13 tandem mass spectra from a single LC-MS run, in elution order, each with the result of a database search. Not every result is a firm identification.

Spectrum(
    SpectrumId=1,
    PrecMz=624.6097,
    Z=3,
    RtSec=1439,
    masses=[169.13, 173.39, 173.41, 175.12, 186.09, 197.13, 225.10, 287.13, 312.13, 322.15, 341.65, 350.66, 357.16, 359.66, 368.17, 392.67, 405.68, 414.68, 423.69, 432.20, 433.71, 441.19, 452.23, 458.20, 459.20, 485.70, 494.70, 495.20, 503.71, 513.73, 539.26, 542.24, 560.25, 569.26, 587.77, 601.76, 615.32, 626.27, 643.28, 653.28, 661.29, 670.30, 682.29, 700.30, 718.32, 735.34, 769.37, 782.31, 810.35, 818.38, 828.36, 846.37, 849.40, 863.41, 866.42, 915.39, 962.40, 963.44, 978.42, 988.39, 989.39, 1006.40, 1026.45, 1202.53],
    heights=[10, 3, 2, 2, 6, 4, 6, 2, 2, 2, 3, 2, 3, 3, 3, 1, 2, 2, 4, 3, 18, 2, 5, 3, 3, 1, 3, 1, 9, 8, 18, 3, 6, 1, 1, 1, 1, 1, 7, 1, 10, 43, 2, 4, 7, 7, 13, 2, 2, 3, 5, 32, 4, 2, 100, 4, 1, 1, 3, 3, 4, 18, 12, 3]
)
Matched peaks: [(175.12, "y(1) +R"), (452.23, "y(3) +YN"), (539.26, "y(4) +S"), (670.30, "y(5) +M"), (769.37, "y(6) +V"), (866.42, "y(7) +P"), (433.71, "y(7) 2+"), (1026.45, "y(8) +C(cam)"), (513.73, "y(8) 2+"), (225.10, "b(2) +SH"), (312.13, "b(3) +S"), (459.20, "b(4) +F"), (560.25, "b(5) +T"), (661.29, "b(6) +T"), (718.32, "b(7) +G"), (359.66, "b(7) 2+"), (846.37, "b(8) +Q"), (423.69, "b(8) 2+"), (1006.40, "b(9) +C(cam)"), (503.71, "b(9) 2+"), (1202.53, "b(11) +PV"), (601.76, "b(11) 2+"), (653.28, "y(5)-NH3"), (849.40, "y(7)-NH3"), (441.19, "b(4)-H2O"), (542.24, "b(5)-H2O"), (643.28, "b(6)-H2O"), (322.15, "b(6)-H2O 2+"), (700.30, "b(7)-H2O"), (350.66, "b(7)-H2O 2+"), (828.36, "b(8)-H2O"), (414.68, "b(8)-H2O 2+"), (988.39, "b(9)-H2O"), (989.39, "b(9)-NH3"), (494.70, "b(9)-H2O 2+"), (495.20, "b(9)-NH3 2+"), (818.38, "a(8)"), (978.42, "a(9)"), (169.13, "int. PV-CO"), (186.09, "int. GQ"), (197.13, "int. PV"), (287.13, "int. TGQ"), (357.16, "int. C(cam)PV")]
First choice: SHSFTTGQC(cam)PVMSYNR - 99%
Mods: carbamidomethylation on C9
Theoretical neutral mass: 1870.8091 Da
Cleavages seen: 13 of 15

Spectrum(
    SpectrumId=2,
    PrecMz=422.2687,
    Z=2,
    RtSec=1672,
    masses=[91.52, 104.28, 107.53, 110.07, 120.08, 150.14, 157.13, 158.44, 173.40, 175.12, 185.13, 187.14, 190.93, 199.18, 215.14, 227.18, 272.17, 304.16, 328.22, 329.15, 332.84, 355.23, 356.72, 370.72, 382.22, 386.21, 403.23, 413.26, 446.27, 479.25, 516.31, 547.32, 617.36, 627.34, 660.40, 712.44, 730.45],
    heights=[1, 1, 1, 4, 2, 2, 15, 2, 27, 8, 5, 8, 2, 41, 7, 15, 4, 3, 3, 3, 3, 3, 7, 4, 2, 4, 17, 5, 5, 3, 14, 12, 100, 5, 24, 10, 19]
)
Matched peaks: [(175.12, "y(1) +R"), (304.16, "y(2) +E"), (403.23, "y(3) +V"), (516.31, "y(4) +L"), (617.36, "y(5) +T"), (730.45, "y(6) +L"), (227.18, "b(2) +LL"), (328.22, "b(3) +T"), (386.21, "y(3)-NH3"), (712.44, "y(6)-H2O"), (356.72, "y(6)-H2O 2+"), (199.18, "a(2)"), (413.26, "p-H2O 2+"), (187.14, "int. LT-CO"), (215.14, "int. LT")]
First choice: LLTLVER - 99%
Mods: none
Theoretical neutral mass: 842.5226 Da
Cleavages seen: 6 of 6

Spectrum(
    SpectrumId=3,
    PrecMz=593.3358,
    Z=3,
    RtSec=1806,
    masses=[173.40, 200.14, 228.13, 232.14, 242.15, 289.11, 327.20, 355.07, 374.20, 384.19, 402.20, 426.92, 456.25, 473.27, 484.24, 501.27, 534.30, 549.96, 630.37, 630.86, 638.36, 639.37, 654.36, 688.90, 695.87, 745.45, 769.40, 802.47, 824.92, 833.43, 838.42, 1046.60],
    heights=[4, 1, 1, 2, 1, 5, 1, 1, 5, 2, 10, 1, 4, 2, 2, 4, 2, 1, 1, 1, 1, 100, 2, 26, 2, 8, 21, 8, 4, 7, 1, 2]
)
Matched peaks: [(232.14, "y(2) +GR"), (654.36, "y(6)"), (534.30, "y(10) 2+"), (639.37, "y(12) 2+ +PI"), (688.90, "y(13) 2+ +V"), (745.45, "y(14) 2+ +L"), (802.47, "y(15) 2+ +N"), (289.11, "b(3) +SSN"), (402.20, "b(4) +L"), (501.27, "b(5) +V"), (630.37, "y(12)-H2O 2+"), (630.86, "y(12)-NH3 2+"), (384.19, "b(4)-H2O"), (484.24, "b(5)-NH3"), (838.42, "b(9)-NH3"), (374.20, "a(4)"), (473.27, "a(5)"), (200.14, "int. NL-CO"), (228.13, "int. NL"), (327.20, "int. NLV")]
First choice: SSNLVPIGSIRPPVEGR - 90%
Mods: none
Theoretical neutral mass: 1776.9846 Da
Cleavages seen: 7 of 16

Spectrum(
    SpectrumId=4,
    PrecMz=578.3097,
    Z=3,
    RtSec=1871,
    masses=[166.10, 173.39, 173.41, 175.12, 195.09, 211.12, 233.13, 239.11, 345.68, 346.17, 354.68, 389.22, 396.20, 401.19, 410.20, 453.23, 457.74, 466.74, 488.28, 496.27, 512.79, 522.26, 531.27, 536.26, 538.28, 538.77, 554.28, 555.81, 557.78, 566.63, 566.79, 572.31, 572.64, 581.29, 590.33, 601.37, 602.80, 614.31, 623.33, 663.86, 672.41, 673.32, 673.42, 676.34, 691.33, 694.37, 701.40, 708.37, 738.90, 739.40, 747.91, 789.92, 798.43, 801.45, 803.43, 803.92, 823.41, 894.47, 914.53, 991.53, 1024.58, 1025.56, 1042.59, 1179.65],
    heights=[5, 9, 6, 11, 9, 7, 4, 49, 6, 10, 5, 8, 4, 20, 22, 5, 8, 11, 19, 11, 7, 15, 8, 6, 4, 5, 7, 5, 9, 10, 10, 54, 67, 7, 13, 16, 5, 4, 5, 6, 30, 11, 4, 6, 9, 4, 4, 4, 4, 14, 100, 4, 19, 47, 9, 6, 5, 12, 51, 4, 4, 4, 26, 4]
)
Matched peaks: [(175.12, "y(1) +R"), (389.22, "y(3) +VD"), (488.28, "y(4) +V"), (601.37, "y(5) +L"), (672.41, "y(6) +A"), (801.45, "y(7) +E"), (914.53, "y(8) +L"), (1042.59, "y(9) +Q"), (1179.65, "y(10) +H"), (590.33, "y(10) 2+"), (663.86, "y(11) 2+ +F"), (747.91, "y(13) 2+ +PA"), (798.43, "y(14) 2+ +T"), (239.11, "b(2) +HT"), (554.28, "b(5) +PAF"), (691.33, "b(6) +H"), (346.17, "b(6) 2+"), (410.20, "b(7) 2+ +Q"), (466.74, "b(8) 2+ +L"), (531.27, "b(9) 2+ +E"), (566.79, "b(10) 2+ +A"), (623.33, "b(11) 2+ +L"), (1024.58, "y(9)-H2O"), (1025.56, "y(9)-NH3"), (512.79, "y(9)-H2O 2+"), (738.90, "y(13)-H2O 2+"), (739.40, "y(13)-NH3 2+"), (789.92, "y(14)-NH3 2+"), (536.26, "b(5)-H2O"), (673.32, "b(6)-H2O"), (401.19, "b(7)-H2O 2+"), (457.74, "b(8)-H2O 2+"), (522.26, "b(9)-H2O 2+"), (557.78, "b(10)-H2O 2+"), (614.31, "b(11)-H2O 2+"), (211.12, "a(2)"), (572.31, "p-H2O 3+"), (453.23, "int. PAFH"), (581.29, "int. PAFHQ"), (694.37, "int. PAFHQL"), (572.64, "p-H2O 3+ M+1")]
First choice: HTPAFHQLEALVVDR - 99%
Mods: none
Theoretical neutral mass: 1731.9057 Da
Cleavages seen: 12 of 14

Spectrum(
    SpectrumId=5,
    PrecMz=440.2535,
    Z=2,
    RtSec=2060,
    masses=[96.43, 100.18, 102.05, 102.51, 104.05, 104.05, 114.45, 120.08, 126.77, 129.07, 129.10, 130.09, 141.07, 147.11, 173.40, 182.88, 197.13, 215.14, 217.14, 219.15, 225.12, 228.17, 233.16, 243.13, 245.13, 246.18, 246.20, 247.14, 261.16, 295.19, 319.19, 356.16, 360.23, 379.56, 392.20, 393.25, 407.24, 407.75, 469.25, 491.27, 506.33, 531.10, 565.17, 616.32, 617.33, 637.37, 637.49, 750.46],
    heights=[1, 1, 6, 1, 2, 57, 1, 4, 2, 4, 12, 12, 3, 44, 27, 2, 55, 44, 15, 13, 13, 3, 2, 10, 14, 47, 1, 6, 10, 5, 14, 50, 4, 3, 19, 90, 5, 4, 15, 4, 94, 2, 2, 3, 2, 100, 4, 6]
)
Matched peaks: [(147.11, "y(1) +K"), (246.18, "y(2) +V"), (393.25, "y(3) +F"), (506.33, "y(4) +L"), (637.37, "y(5) +M"), (319.19, "y(5) 2+"), (750.46, "y(6) +L"), (243.13, "b(2) +EL"), (129.10, "y(1)-H2O"), (130.09, "y(1)-NH3"), (228.17, "y(2)-H2O"), (225.12, "b(2)-H2O"), (356.16, "b(3)-H2O"), (469.25, "b(4)-H2O"), (616.32, "b(5)-H2O"), (102.05, "a(1)"), (215.14, "a(2)"), (217.14, "int. LM-CO"), (219.15, "int. FV-CO"), (245.13, "int. LM"), (247.14, "int. FV"), (261.16, "int. LF"), (360.23, "int. LFV"), (392.20, "int. MLF"), (491.27, "int. MLFV"), (104.05, "imm(M)"), (120.08, "imm(F)")]
First choice: ELMLFVK - 99%
Mods: none
Theoretical neutral mass: 878.4936 Da
Cleavages seen: 6 of 6

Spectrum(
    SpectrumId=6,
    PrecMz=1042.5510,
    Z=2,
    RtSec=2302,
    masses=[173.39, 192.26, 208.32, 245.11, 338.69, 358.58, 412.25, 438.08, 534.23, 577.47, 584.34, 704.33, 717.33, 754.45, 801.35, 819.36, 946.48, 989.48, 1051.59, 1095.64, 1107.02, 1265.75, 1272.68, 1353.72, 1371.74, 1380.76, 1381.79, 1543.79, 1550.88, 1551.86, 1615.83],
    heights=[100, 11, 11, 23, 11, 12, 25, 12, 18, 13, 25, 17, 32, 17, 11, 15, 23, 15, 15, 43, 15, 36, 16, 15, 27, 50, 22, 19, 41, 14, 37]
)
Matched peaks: [(412.25, "y(4)"), (584.34, "y(6) +TA"), (754.45, "y(8) +AV"), (1095.64, "y(11) +EVL"), (1265.75, "y(13) +GI"), (1380.76, "y(14) +D"), (1550.88, "y(16) +GL"), (534.23, "b(5)"), (704.33, "b(7) +GL"), (819.36, "b(8) +D"), (989.48, "b(10) +GI"), (801.35, "b(8)-H2O")]
First choice: AEVSM(ox)GLDGIEVLAVTAPAPK - 90%
Mods: oxidation on M5
Theoretical neutral mass: 2083.0871 Da
Cleavages seen: 7 of 20

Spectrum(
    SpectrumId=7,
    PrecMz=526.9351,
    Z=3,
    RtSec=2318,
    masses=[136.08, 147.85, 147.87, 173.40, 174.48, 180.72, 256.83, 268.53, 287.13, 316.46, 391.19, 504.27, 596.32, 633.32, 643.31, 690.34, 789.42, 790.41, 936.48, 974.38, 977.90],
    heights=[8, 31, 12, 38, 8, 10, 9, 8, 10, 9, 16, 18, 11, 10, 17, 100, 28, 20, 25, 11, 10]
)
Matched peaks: [(391.19, "y(3) +SER"), (504.27, "y(4) +L"), (633.32, "y(5) +E"), (690.34, "y(6) +G"), (789.42, "y(7) +V"), (936.48, "y(8) +F"), (287.13, "b(3) +SAQ"), (643.31, "b(6) +AWV")]
First choice: SAQAWVFVGELSER - 99%
Mods: none
Theoretical neutral mass: 1577.7838 Da
Cleavages seen: 7 of 13

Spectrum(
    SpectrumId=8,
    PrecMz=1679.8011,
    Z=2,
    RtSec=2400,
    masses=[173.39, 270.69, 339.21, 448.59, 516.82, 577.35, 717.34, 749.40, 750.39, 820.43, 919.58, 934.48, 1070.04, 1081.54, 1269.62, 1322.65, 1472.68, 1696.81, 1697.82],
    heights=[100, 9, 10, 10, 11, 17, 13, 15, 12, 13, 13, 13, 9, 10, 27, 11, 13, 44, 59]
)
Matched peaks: [(577.35, "y(5)"), (749.40, "y(7) +GD"), (820.43, "y(8) +A"), (934.48, "y(9) +N"), (1081.54, "y(10) +F"), (1269.62, "y(12) +ST"), (1696.81, "y(16)"), (1472.68, "y(29) 2+"), (339.21, "int. PAAV"), (1697.82, "y(16) M+1")]
First choice: SLITSGASPAAVTTM(ox)EEPQAMSTFNAGDAAFLR - 90%
Mods: oxidation on M15
Theoretical neutral mass: 3357.5857 Da
Cleavages seen: 8 of 32

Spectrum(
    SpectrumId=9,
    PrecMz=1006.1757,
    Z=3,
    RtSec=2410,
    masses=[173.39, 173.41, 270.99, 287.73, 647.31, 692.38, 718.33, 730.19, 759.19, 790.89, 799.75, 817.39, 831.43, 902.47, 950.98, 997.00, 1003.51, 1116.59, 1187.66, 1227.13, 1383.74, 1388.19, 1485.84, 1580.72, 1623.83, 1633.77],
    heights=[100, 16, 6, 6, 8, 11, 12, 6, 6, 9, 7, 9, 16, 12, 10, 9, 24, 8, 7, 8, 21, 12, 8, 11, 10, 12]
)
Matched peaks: [(647.31, "y(5)"), (718.33, "y(6) +A"), (831.43, "y(7) +I"), (902.47, "y(8) +A"), (1003.51, "y(9) +T"), (1116.59, "y(10) +I"), (1383.74, "y(13) +PVA"), (692.38, "y(13) 2+"), (1388.19, "y(25) 2+"), (1633.77, "b(14)"), (817.39, "b(14) 2+"), (950.98, "b(17) 2+ +PVA")]
First choice: LQYC(cam)PVGEHYSVVTPVAITAIADDELR - 90%
Mods: carbamidomethylation on C4
Theoretical neutral mass: 3015.5012 Da
Cleavages seen: 8 of 26

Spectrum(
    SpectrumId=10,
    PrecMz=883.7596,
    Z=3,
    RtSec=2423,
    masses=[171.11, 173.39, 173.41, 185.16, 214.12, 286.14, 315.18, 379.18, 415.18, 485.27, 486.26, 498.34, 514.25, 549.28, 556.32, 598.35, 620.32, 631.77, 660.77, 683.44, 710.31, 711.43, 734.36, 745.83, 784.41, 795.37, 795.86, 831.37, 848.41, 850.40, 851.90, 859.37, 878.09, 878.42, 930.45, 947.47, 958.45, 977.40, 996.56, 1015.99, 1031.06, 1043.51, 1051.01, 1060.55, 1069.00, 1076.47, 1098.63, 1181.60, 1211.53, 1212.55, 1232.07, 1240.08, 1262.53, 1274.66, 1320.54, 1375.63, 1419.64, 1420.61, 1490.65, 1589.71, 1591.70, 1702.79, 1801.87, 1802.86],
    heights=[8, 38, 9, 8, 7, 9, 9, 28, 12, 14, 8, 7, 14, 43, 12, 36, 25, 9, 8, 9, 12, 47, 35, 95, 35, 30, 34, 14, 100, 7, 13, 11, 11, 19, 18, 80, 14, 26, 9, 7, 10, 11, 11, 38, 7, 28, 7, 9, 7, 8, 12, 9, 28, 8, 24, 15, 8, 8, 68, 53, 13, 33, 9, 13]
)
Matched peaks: [(379.18, "y(3) +GM(ox)R"), (549.28, "y(5) +GI"), (620.32, "y(6) +A"), (734.36, "y(7) +N"), (848.41, "y(8) +N"), (947.47, "y(9) +V"), (1060.55, "y(10) +L"), (1274.66, "y(12) +DV"), (1240.08, "y(22) 2+"), (171.11, "b(2) +AV"), (286.14, "b(3) +D"), (415.18, "b(4) +E"), (514.25, "b(5) +V"), (1076.47, "b(9)"), (1262.53, "b(11) +GE"), (631.77, "b(11) 2+"), (1375.63, "b(12) +L"), (1490.65, "b(13) +D"), (745.83, "b(13) 2+"), (1589.71, "b(14) +V"), (795.37, "b(14) 2+"), (1702.79, "b(15) +L"), (851.90, "b(15) 2+"), (1801.87, "b(16) +V"), (958.45, "b(17) 2+ +N"), (1051.01, "b(19) 2+ +NA"), (315.18, "y(3)-CH4SO"), (556.32, "y(6)-CH4SO"), (784.41, "y(8)-CH4SO"), (831.37, "y(8)-NH3"), (930.45, "y(9)-NH3"), (996.56, "y(10)-CH4SO"), (486.26, "a(5)"), (878.09, "p-NH3 3+"), (214.12, "int. VN"), (795.86, "b(14) 2+ M+1")]
First choice: AVDEVYDHFGELDVLVNNAGIGM(ox)R - 99%
Mods: oxidation on M23
Theoretical neutral mass: 2648.2541 Da
Cleavages seen: 15 of 23

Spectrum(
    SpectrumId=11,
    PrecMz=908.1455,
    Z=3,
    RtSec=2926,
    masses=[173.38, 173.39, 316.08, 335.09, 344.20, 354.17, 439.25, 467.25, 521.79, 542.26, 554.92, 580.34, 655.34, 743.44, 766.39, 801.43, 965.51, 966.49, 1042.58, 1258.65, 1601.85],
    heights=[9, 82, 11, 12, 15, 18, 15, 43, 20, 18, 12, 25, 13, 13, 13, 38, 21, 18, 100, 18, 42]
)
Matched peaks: [(743.44, "y(7)"), (1042.58, "y(10) +PTT"), (521.79, "y(10) 2+"), (1258.65, "y(12) +SE"), (1601.85, "y(15) +PVF"), (801.43, "y(15) 2+"), (354.17, "b(3) +(pyro)-QLE"), (467.25, "b(4) +I"), (580.34, "b(5) +L"), (766.39, "b(7) +GE"), (965.51, "b(9) +QA"), (439.25, "a(4)"), (344.20, "int. PVF")]
First choice: (pyro)-QLEILGEQAGVPVFSEPTTPVEVATK - 90%
Mods: cyclisation to pyroglutamate on the N-terminus
Theoretical neutral mass: 2721.4113 Da
Cleavages seen: 9 of 25

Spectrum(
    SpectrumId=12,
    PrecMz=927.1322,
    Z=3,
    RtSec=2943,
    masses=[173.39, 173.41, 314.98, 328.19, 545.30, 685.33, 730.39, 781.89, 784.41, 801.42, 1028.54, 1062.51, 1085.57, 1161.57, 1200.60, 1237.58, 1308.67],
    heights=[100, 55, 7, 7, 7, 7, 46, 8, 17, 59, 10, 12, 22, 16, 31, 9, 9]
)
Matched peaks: [(545.30, "y(5)"), (730.39, "y(7) +GQ"), (801.42, "y(8) +A"), (1085.57, "y(12)"), (1200.60, "y(13) +D"), (328.19, "b(3) +VVE"), (784.41, "b(7)"), (1062.51, "b(9) +YD"), (1161.57, "b(10) +V")]
First choice: VVELDEVYDVFATVDGGGIAGQADAIR - 90%
Mods: none
Theoretical neutral mass: 2778.3712 Da
Cleavages seen: 9 of 26

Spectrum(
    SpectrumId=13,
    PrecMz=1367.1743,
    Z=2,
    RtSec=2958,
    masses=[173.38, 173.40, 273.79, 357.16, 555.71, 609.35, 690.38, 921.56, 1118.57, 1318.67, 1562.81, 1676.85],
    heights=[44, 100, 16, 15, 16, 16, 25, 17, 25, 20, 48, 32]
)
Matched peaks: [(690.38, "y(6)"), (1118.57, "y(10)"), (1562.81, "y(14)"), (1676.85, "y(15) +N")]
First choice: VQVADAGDMGINPFSIDEAIATIETR - 60%

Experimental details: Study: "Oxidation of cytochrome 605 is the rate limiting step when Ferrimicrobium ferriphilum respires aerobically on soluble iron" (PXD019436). This one is from Ferrimicrobium acidiphilum DSM 19497. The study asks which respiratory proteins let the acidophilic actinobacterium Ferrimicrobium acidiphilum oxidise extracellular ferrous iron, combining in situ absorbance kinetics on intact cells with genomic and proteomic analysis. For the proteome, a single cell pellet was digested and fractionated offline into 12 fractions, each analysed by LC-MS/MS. Conditions of this sample: run type: fraction series; strain: DSM 19497; material: cells; fraction: basic reverse phase fraction 11. The enzyme used for digestion was trypsin. Instrument = Orbitrap Fusion; fragmentation = HCD.